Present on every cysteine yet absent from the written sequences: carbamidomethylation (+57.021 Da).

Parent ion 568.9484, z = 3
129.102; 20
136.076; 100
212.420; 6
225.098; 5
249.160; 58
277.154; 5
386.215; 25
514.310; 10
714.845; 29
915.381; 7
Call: YLASRPSGDEDKPGRG
Certainty: tentative, 60%
Measured neutral mass: 1703.823 Da
Peak labels:
- y4, 386.215
- y5 +K, 514.310
- y14 2+, 714.845
- b2 +YL, 277.154
- a2, 249.160
- imm. Y, 136.076

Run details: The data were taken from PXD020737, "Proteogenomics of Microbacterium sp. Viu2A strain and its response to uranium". Sample origin: Microbacterium sp. Conditions of this sample: strain: Viu2A. Cleavage enzyme: trypsin. Measurements were performed with Q Exactive HF as the instrument.